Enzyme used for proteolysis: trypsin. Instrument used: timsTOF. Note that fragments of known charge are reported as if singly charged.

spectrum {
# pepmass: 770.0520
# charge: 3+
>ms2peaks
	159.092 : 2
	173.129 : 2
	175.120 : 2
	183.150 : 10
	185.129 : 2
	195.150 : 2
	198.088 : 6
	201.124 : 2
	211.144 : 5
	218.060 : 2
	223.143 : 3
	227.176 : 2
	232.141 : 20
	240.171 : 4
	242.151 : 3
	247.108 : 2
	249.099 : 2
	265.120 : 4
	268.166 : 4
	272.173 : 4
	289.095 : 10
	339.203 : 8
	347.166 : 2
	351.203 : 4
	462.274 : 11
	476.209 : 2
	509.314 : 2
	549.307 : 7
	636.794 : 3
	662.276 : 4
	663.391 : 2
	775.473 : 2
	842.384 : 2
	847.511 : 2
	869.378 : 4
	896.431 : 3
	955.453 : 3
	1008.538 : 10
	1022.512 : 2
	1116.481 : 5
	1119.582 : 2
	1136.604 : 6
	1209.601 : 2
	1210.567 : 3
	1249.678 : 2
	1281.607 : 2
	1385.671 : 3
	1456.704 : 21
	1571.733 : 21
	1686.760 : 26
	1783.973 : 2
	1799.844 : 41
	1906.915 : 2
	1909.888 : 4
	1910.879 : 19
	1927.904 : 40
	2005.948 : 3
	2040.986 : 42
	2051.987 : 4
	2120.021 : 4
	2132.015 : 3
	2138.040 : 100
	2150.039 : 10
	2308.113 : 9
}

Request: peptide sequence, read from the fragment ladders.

Converting the precursor at m/z 770.0520 (3+) to neutral mass gives 2307.134 Da.

Beginning at water plus a proton (19.018), read the y ions from the C-terminus:
y1 175.120: +156.102 = R
y2 232.141: +57.021 = G
y3 347.166: +115.025 = D
y4 476.209: +129.043 = E
y? 662.276: +186.067 = a gap (could be W, or A + D, or E + G, in either order)
y? 1116.481: +454.205 = unidentified residues
y? 1385.671: +269.190 = a gap (could be L/I + R, in either order)
y? 1456.704: +71.033 = A
y? 1571.733: +115.029 = D
y? 1686.760: +115.027 = D
y? 1799.844: +113.084 = L/I
y? 1927.904: +128.060 = Q
y? 2040.986: +113.082 = L/I
y? 2138.040: +97.054 = P
End of the y ladder to MH+: 170.10 = L/I with the terminal +57.02

b series, read from the N-terminus, beginning at a proton (1.007):
b? 268.166: +267.159 = unidentified residues
b? 509.314: +241.148 = a gap (could be L/I + Q, in either order)

These steps get as far as [Carbamidomethyl]-LPLQLDDA{269.190}{454.205}{186.067}EDGR, leaving the gaps open. Read L as L or I.

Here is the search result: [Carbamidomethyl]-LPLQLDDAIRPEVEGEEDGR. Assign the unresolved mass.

Gap 269.190 -> IR (269.185)
Gap 454.205 -> PEVE (454.206)
Gap 186.067 -> GE (186.064)
Its calculated mass is 2307.134 Da, and the precursor gives 2307.134.

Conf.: 0.85
Peak identities:
m/z 175.120: y1
m/z 183.150: internal-PL-CO
m/z 185.129: internal-AI
m/z 211.144: internal-PL
m/z 232.141: y2
m/z 240.171: a2
m/z 242.151: internal-LQ
m/z 268.166: b2
m/z 339.203: internal-PLQ
m/z 347.166: y3
m/z 476.209: y4
m/z 509.314: b4
m/z 636.794: y11++
m/z 662.276: y6
m/z 955.453: y17-H2O++
m/z 1116.481: y10
m/z 1385.671: y12
m/z 1456.704: y13
m/z 1571.733: y14
m/z 1686.760: y15
m/z 1799.844: y16
m/z 1909.888: y17-H2O
m/z 1910.879: y17-NH3
m/z 1927.904: y17
m/z 2040.986: y18
m/z 2120.021: y19-H2O
m/z 2138.040: y19